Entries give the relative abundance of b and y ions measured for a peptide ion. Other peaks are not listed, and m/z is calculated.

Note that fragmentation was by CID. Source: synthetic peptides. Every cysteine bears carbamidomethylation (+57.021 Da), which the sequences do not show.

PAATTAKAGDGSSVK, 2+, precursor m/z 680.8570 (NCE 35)
• 477.267 — 1.00 (y5)
• 649.315 — 0.88 (y7)
• 720.352 — 0.85 (y8)
• 884.447 — 0.70 (b10)
• 848.447 — 0.67 (y9)
• 596.812 — 0.54 (y13++)
• 632.331 — 0.51 (y14++)
• 641.362 — 0.47 (b7)
• 1020.532 — 0.45 (y11)
• 919.484 — 0.41 (y10)
• 712.399 — 0.29 (b8)
• 561.293 — 0.27 (y12++)
• 592.294 — 0.24 (y6)
• 607.804 — 0.22 (b14++)
• 1214.601 — 0.18 (b14)
• 1121.580 — 0.18 (y12)
• 385.214 — 0.18 (b9++)
• 513.267 — 0.18 (b6)
• 240.134 — 0.17 (b3)
• 558.270 — 0.17 (b13++)
• 769.420 — 0.17 (b9)
• 1115.533 — 0.13 (b13)
• 246.181 — 0.11 (y2)
• 514.754 — 0.11 (b12++)
• 341.182 — 0.10 (b4)
• 420.245 — 0.10 (y4)
• 941.469 — 0.08 (b11)
• 442.230 — 0.08 (b5)
• 333.213 — 0.08 (y3)
• 1263.654 — 0.06 (y14)
• 325.161 — 0.05 (y7++)
• 1028.501 — 0.05 (b12)
• 1192.617 — 0.03 (y13)
• 510.770 — 0.03 (y11++)
• 460.246 — 0.02 (y10++)
• 321.184 — 0.01 (b7++)
• 356.703 — 0.01 (b8++)

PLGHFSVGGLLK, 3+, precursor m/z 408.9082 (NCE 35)
• 564.332 — 1.00 (y11++)
• 487.324 — 0.96 (y5)
• 507.790 — 0.93 (y10++)
• 320.166 — 0.82 (b6++)
• 586.392 — 0.73 (y6)
• 673.424 — 0.58 (y7)
• 276.650 — 0.35 (b5++)
• 483.264 — 0.17 (b10++)
• 479.279 — 0.17 (y9++)
• 147.113 — 0.16 (y1)
• 369.700 — 0.16 (b7++)
• 211.144 — 0.14 (b2)
• 539.806 — 0.13 (b11++)
• 430.302 — 0.13 (y4)
• 965.520 — 0.13 (b10)
• 203.116 — 0.11 (b4++)
• 639.325 — 0.11 (b6)
• 820.493 — 0.11 (y8)
• 337.216 — 0.10 (y7++)
• 373.281 — 0.08 (y3)
• 260.197 — 0.08 (y2)
• 293.700 — 0.07 (y6++)
• 398.211 — 0.07 (b8++)
• 852.436 — 0.06 (b9)
• 552.293 — 0.06 (b5)
• 426.722 — 0.04 (b9++)
• 738.393 — 0.03 (b7)
• 244.166 — 0.03 (y5++)
• 405.224 — 0.03 (b4)
• 187.144 — 0.03 (y3++)
• 268.166 — 0.02 (b3)
• 215.655 — 0.01 (y4++)
• 795.415 — 0.01 (b8)
• 957.552 — 0.01 (y9)

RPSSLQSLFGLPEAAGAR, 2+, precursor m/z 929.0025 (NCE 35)
• 1186.658 — 1.00 (b11)
• 445.252 — 0.65 (y5)
• 1412.753 — 0.65 (b13)
• 841.453 — 0.40 (y9)
• 1188.637 — 0.40 (y12)
• 671.347 — 0.40 (y7)
• 988.521 — 0.33 (y10)
• 1700.897 — 0.30 (y17)
• 1073.574 — 0.20 (b10)
• 1682.886 — 0.19 (b17)
• 1016.552 — 0.18 (b9)
• 869.484 — 0.18 (b8)
• 1603.844 — 0.16 (y16)
• 1101.605 — 0.13 (y11)
• 1316.696 — 0.10 (y13)
• 784.431 — 0.10 (y8)
• 756.400 — 0.10 (b7)
• 1554.828 — 0.09 (b15)
• 669.368 — 0.09 (b6)
• 1483.790 — 0.08 (b14)
• 428.225 — 0.08 (b4)
• 1516.812 — 0.07 (y15)
• 1429.780 — 0.07 (y14)
• 758.910 — 0.07 (y15++)
• 1611.849 — 0.06 (b16)
• 593.833 — 0.06 (b11++)
• 706.880 — 0.05 (b13++)
• 806.428 — 0.05 (b16++)
• 642.359 — 0.05 (b12++)
• 541.309 — 0.05 (b5)
• 715.394 — 0.04 (y14++)
• 341.193 — 0.04 (b3)
• 1283.711 — 0.04 (b12)
• 374.215 — 0.04 (y4)
• 303.178 — 0.04 (y3)
• 742.399 — 0.03 (b14++)
• 537.291 — 0.03 (b10++)
• 574.294 — 0.03 (y6)
• 551.306 — 0.02 (y11++)
• 802.426 — 0.02 (y16++)
• 421.230 — 0.01 (y9++)

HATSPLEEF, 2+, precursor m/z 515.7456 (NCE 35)
• 433.206 — 1.00 (b8++)
• 736.362 — 0.86 (b7)
• 865.405 — 0.78 (b8)
• 166.086 — 0.37 (y1)
• 295.129 — 0.34 (y2)
• 424.171 — 0.26 (y3)
• 310.151 — 0.25 (b3)
• 607.320 — 0.22 (b6)
• 397.183 — 0.07 (b4)
• 634.308 — 0.06 (y5)
• 304.164 — 0.04 (b6++)
• 199.095 — 0.04 (b4++)
• 721.340 — 0.04 (y6)
• 822.388 — 0.01 (y7)
• 893.425 — 0.01 (y8)
• 537.255 — 0.01 (y4)
• 209.103 — 0.01 (b2)

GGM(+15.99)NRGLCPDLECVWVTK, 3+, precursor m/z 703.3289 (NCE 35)
• 623.810 — 1.00 (y10++)
• 862.366 — 0.47 (b8)
• 921.450 — 0.34 (y7)
• 1246.614 — 0.31 (y10)
• 792.407 — 0.31 (y6)
• 930.913 — 0.25 (b16++)
• 594.268 — 0.24 (b11++)
• 658.790 — 0.23 (b12++)
• 788.339 — 0.23 (b14++)
• 788.879 — 0.23 (y13++)
• 881.379 — 0.21 (b15++)
• 533.308 — 0.19 (y4)
• 431.687 — 0.18 (b8++)
• 1034.534 — 0.10 (y8)
• 632.377 — 0.10 (y5)
• 738.805 — 0.09 (b13++)
• 537.726 — 0.08 (b10++)
• 347.229 — 0.07 (y3)
• 923.951 — 0.05 (y15++)
• 248.160 — 0.05 (y2)
• 532.230 — 0.04 (b5)
• 997.468 — 0.04 (y16++)
• 1149.561 — 0.04 (y9)
• 1074.446 — 0.03 (b10)
• 589.251 — 0.03 (b6)
• 517.771 — 0.03 (y8++)
• 866.929 — 0.02 (y14++)
• 351.671 — 0.02 (b7++)
• 480.213 — 0.02 (b9++)
• 1406.644 — 0.01 (y11)
• 1187.530 — 0.01 (b11)
• 396.707 — 0.01 (y6++)
• 760.368 — 0.01 (y12++)
• 461.229 — 0.01 (y7++)
• 959.419 — 0.01 (b9)
• 1316.572 — 0.01 (b12)
• 575.284 — 0.01 (y9++)
• 376.129 — 0.01 (b4)
• 262.086 — 0.01 (b3)
• 295.129 — 0.01 (b6++)
• 267.158 — 0.01 (y4++)
• 1575.671 — 0.01 (b14)
• 1025.979 — 0.01 (y17++)
• 316.692 — 0.01 (y5++)
• 1476.603 — 0.01 (b13)
• 1732.851 — 0.01 (y14)
• 1576.750 — 0.01 (y13)

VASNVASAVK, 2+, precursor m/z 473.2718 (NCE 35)
• 775.431 — 1.00 (y8)
• 171.113 — 0.21 (b2)
• 799.431 — 0.15 (b9)
• 404.250 — 0.14 (y4)
• 846.468 — 0.11 (y9)
• 388.219 — 0.09 (y8++)
• 574.356 — 0.09 (y6)
• 688.399 — 0.08 (y7)
• 372.188 — 0.07 (b4)
• 147.113 — 0.05 (y1)
• 542.293 — 0.05 (b6)
• 317.218 — 0.05 (y3)
• 258.145 — 0.04 (b3)
• 246.181 — 0.03 (y2)
• 423.738 — 0.03 (y9++)
• 629.325 — 0.02 (b7)
• 700.362 — 0.01 (b8)
• 238.147 — 0.01 (y5++)

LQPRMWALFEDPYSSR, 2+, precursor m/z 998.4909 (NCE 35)
• 1387.683 — 1.00 (b11)
• 609.299 — 1.00 (y5)
• 1272.656 — 0.06 (b10)
• 877.920 — 0.05 (y14++)
• 724.326 — 0.03 (y6)
• 1370.638 — 0.02 (y11)
• 1501.678 — 0.02 (y12)
• 883.461 — 0.02 (b7)
• 1113.521 — 0.02 (y9)
• 1184.558 — 0.01 (y10)
• 853.369 — 0.01 (y7)
• 495.304 — 0.01 (b4)
• 1143.613 — 0.01 (b9)
• 812.424 — 0.01 (b6)
• 1821.863 — 0.01 (b15)
• 626.344 — 0.01 (b5)
• 349.183 — 0.01 (y3)
• 829.393 — 0.01 (y13++)
• 911.435 — 0.01 (b15++)
• 867.919 — 0.01 (b14++)
• 1647.799 — 0.01 (b13)
• 557.264 — 0.01 (y9++)
• 1484.735 — 0.01 (b12)
• 1754.832 — 0.01 (y14)
• 512.246 — 0.01 (y4)
• 694.345 — 0.01 (b11++)
• 1734.831 — 0.01 (b14)
• 572.310 — 0.01 (b9++)
• 1000.437 — 0.01 (y8)
• 1657.779 — 0.01 (y13)
• 751.343 — 0.01 (y12++)
• 339.203 — 0.01 (b3)

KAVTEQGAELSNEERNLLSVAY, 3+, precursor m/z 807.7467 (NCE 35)
• 1085.061 — 1.00 (b20++)
• 992.011 — 0.93 (b18++)
• 743.855 — 0.59 (b14++)
• 779.430 — 0.46 (y7)
• 935.469 — 0.38 (b17++)
• 935.531 — 0.38 (y8)
• 1035.527 — 0.36 (b19++)
• 785.415 — 0.30 (b8)
• 679.333 — 0.29 (b13++)
• 1120.579 — 0.28 (b21++)
• 1027.542 — 0.27 (b10)
• 1357.659 — 0.15 (b13)
• 754.391 — 0.15 (y13++)
• 878.927 — 0.14 (b16++)
• 714.378 — 0.13 (b7)
• 514.275 — 0.13 (b10++)
• 614.812 — 0.11 (b12++)
• 439.219 — 0.11 (y4)
• 253.118 — 0.10 (y2)
• 665.387 — 0.09 (y6)
• 882.942 — 0.09 (y16++)
• 1147.069 — 0.09 (y21++)
• 597.312 — 0.08 (y10++)
• 552.303 — 0.07 (y5)
• 821.905 — 0.07 (b15++)
• 654.333 — 0.07 (y11++)
• 1111.550 — 0.06 (y20++)
• 352.187 — 0.05 (y3)
• 468.269 — 0.05 (y8++)
• 329.182 — 0.05 (b6++)
• 1064.573 — 0.05 (y9)
• 1011.492 — 0.05 (y18++)
• 1486.702 — 0.04 (b14)
• 529.298 — 0.04 (b5)
• 854.431 — 0.04 (y15++)
• 393.211 — 0.04 (b8++)
• 1193.616 — 0.03 (y10)
• 1114.574 — 0.03 (b11)
• 818.912 — 0.03 (y14++)
• 400.255 — 0.02 (b4)
• 657.357 — 0.02 (b6)
• 299.208 — 0.02 (b3)
• 1307.659 — 0.02 (y11)
• 265.153 — 0.01 (b5++)
• 1228.617 — 0.01 (b12)

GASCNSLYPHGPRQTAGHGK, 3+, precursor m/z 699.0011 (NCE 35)
• 621.826 — 1.00 (y12++)
• 690.288 — 0.45 (b7)
• 860.437 — 0.38 (y16++)
• 759.900 — 0.30 (y14++)
• 803.416 — 0.30 (y15++)
• 573.300 — 0.16 (y11++)
• 940.453 — 0.14 (y17++)
• 983.969 — 0.11 (y18++)
• 504.770 — 0.11 (y10++)
• 974.945 — 0.07 (b19++)
• 703.358 — 0.06 (y13++)
• 853.351 — 0.05 (b8)
• 544.235 — 0.05 (b10++)
• 577.203 — 0.05 (b6)
• 376.129 — 0.04 (b4)
• 946.434 — 0.04 (b18++)
• 854.459 — 0.03 (y8)
• 476.260 — 0.03 (y9++)
• 1087.463 — 0.03 (b10)
• 1008.533 — 0.03 (y10)
• 490.171 — 0.02 (b5)
• 570.299 — 0.02 (y6)
• 849.394 — 0.02 (b16++)
• 341.193 — 0.01 (y3)
• 398.215 — 0.01 (y4)
• 235.130 — 0.01 (y5++)
• 950.404 — 0.01 (b9)
• 1145.592 — 0.01 (y11)
• 951.512 — 0.01 (y9)
• 763.352 — 0.01 (b14++)
• 469.252 — 0.01 (y5)
• 877.905 — 0.01 (b17++)
• 204.134 — 0.01 (y2)
• 1242.645 — 0.01 (y12)
• 1144.484 — 0.01 (b11)
• 216.098 — 0.01 (b3)
• 813.876 — 0.01 (b15++)
• 1241.537 — 0.01 (b12)
• 1019.487 — 0.01 (y19++)
• 1405.708 — 0.01 (y13)

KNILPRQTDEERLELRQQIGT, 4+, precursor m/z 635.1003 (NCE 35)
• 736.397 — 1.00 (y12++)
• 728.057 — 0.96 (y18+++)
• 671.875 — 0.63 (y11++)
• 607.354 — 0.26 (y10++)
• 533.804 — 0.23 (b9++)
• 598.325 — 0.20 (b10++)
• 815.473 — 0.14 (y7)
• 605.978 — 0.13 (y15+++)
• 574.976 — 0.13 (b14+++)
• 662.846 — 0.12 (b11++)
• 793.910 — 0.11 (y13++)
• 908.463 — 0.10 (y15++)
• 707.391 — 0.08 (b17+++)
• 787.771 — 0.07 (b19+++)
• 722.467 — 0.07 (b6)
• 750.077 — 0.07 (b18+++)
• 664.704 — 0.06 (b16+++)
• 844.434 — 0.05 (y14++)
• 566.366 — 0.05 (b5)
• 469.313 — 0.04 (b4)
• 563.292 — 0.04 (y14+++)
• 494.267 — 0.04 (b12+++)
• 740.897 — 0.04 (b12++)
• 476.290 — 0.03 (b8++)
• 1057.600 — 0.03 (y9)
• 797.439 — 0.03 (b13++)
• 861.960 — 0.03 (b14++)
• 356.205 — 0.02 (b9+++)
• 356.229 — 0.02 (b3)
• 243.145 — 0.02 (b2)
• 546.288 — 0.02 (y5)
• 361.737 — 0.02 (b6++)
• 529.304 — 0.01 (y9++)
• 529.609 — 0.01 (y13+++)
• 944.516 — 0.01 (y8)
• 442.233 — 0.01 (b11+++)
• 408.240 — 0.01 (y7++)
• 418.230 — 0.01 (y4)
• 918.502 — 0.01 (b15++)
• 425.767 — 0.01 (b7++)
• 850.526 — 0.01 (b7)
• 951.573 — 0.01 (b8)
• 399.219 — 0.01 (b10+++)
• 986.514 — 0.01 (y16++)
• 996.553 — 0.01 (b16++)
• 290.171 — 0.01 (y3)
• 1060.582 — 0.01 (b17++)
• 1066.600 — 0.01 (b9)
• 491.267 — 0.01 (y12+++)
• 1091.582 — 0.01 (y18++)
• 284.180 — 0.01 (b7+++)
• 241.494 — 0.01 (b6+++)
• 448.253 — 0.01 (y11+++)
• 235.160 — 0.01 (b4++)
• 405.239 — 0.01 (y10+++)
• 1213.701 — 0.01 (y10)
• 1815.920 — 0.01 (y15)
• 1209.664 — 0.01 (b20++)
• 1471.786 — 0.01 (y12)
• 1586.813 — 0.01 (y13)

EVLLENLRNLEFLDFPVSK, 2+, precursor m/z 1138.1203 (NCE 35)
• 1698.906 — 1.00 (b14)
• 577.334 — 0.57 (y5)
• 1845.974 — 0.39 (b15)
• 1323.727 — 0.34 (b11)
• 430.266 — 0.29 (y4)
• 1583.879 — 0.23 (b13)
• 952.514 — 0.22 (y8)
• 1470.795 — 0.19 (b12)
• 1194.641 — 0.12 (y10)
• 1194.684 — 0.12 (b10)
• 692.361 — 0.12 (y6)
• 1081.556 — 0.11 (y9)
• 1081.600 — 0.11 (b9)
• 967.523 — 0.10 (y16++)
• 967.557 — 0.10 (b8)
• 805.445 — 0.08 (y7)
• 1024.065 — 0.07 (y17++)
• 846.459 — 0.07 (y14++)
• 1073.599 — 0.05 (y18++)
• 910.981 — 0.04 (y15++)
• 735.901 — 0.04 (b12++)
• 1464.785 — 0.04 (y12)
• 662.367 — 0.03 (b11++)
• 1308.683 — 0.03 (y11)
• 1691.911 — 0.03 (y14)
• 849.957 — 0.02 (b14++)
• 541.282 — 0.02 (y9++)
• 541.304 — 0.02 (b9++)
• 1820.954 — 0.02 (y15)
• 1577.869 — 0.02 (y13)
• 792.443 — 0.01 (b13++)
• 597.824 — 0.01 (y10++)
• 597.846 — 0.01 (b10++)
• 789.438 — 0.01 (y13++)
• 972.017 — 0.01 (b16++)
• 811.456 — 0.01 (b7)
• 923.491 — 0.01 (b15++)
• 584.329 — 0.01 (b5)
• 1021.552 — 0.01 (b17++)
• 342.202 — 0.01 (b3)
• 333.213 — 0.01 (y3)
• 1934.038 — 0.01 (y16)
• 455.286 — 0.01 (b4)
• 654.845 — 0.01 (y11++)

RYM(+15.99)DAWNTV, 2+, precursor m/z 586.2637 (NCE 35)
• 527.724 — 1.00 (b8++)
• 839.350 — 0.24 (b6)
• 953.393 — 0.16 (b7)
• 519.256 — 0.16 (y4)
• 653.271 — 0.10 (b5)
• 333.177 — 0.09 (y3)
• 219.134 — 0.06 (y2)
• 1054.441 — 0.03 (b8)
• 477.200 — 0.02 (b7++)
• 467.207 — 0.02 (b3)
• 420.179 — 0.01 (b6++)
• 705.320 — 0.01 (y6)
• 320.172 — 0.01 (b2)
• 327.139 — 0.01 (b5++)
• 852.356 — 0.01 (y7)
• 590.293 — 0.01 (y5)